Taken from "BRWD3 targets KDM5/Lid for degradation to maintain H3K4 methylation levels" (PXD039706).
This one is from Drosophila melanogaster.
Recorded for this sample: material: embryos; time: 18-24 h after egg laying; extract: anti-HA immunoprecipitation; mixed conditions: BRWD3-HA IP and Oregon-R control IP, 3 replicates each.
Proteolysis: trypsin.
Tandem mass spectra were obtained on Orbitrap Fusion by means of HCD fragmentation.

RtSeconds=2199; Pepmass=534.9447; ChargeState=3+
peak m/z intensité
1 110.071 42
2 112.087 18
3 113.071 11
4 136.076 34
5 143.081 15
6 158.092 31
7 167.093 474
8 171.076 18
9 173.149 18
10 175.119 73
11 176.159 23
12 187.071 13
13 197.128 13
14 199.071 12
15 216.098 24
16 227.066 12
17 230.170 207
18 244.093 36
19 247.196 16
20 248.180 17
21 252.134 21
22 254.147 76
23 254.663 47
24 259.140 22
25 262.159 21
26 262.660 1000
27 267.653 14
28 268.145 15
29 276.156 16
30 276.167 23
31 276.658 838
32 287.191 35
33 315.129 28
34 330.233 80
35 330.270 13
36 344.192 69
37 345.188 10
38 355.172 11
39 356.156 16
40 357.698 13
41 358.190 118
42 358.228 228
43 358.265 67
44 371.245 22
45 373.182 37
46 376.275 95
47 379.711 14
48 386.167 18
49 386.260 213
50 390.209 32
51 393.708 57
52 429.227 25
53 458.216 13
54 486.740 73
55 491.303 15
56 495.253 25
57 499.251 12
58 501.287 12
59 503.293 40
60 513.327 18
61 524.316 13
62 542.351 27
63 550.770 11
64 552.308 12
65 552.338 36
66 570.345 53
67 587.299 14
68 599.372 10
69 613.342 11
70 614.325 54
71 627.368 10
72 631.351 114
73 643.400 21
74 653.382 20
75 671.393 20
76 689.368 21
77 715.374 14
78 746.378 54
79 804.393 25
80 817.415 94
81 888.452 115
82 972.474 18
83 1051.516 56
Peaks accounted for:
175.12: y1+
276.17: y2+
390.21: y3+
503.29: y4+
631.35: y5+
746.38: y6+
817.42: y7+
888.45: y8+
1051.52: y9+
358.23: b1+
552.31: b2+
276.66: b2++
715.37: b3+
358.19: b3++
393.71: b4++
429.23: b5++
972.47: b6+
486.74: b6++
550.77: b7++
158.09: y1-NH3+
259.14: y2-NH3+
373.18: y3-NH3+
613.34: y5-H2O+
614.33: y5-NH3+
267.65: b2-H2O++
268.15: b2-NH3++
330.23: a1+
524.32: a2+
143.08: AA internal
187.07: AD internal
216.10: NT internal
244.09: DQ internal
315.13: ADQ internal
386.17: AADQ internal
110.07: immonium H
112.09: immonium R-NH3
136.08: immonium Y
230.17: cleaved tag
Putative peptide: (tmt)-QH(cam)YAADQINTR (confidence 0.90)
Modified residues: a TMT 6/10/11-plex tag on the N-terminus and carbamidomethylation on H2 | Calculated monoisotopic mass: 1601.8113 Da | Mass error: +0.6 ppm | Intensity explained: 50% | Backbone bonds with an ion: 10 of 10 | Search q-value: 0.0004 | Protein: Spectrin alpha chain (alpha-Spec, P13395) | Position in protein: 645-655 | Taxon: Drosophila melanogaster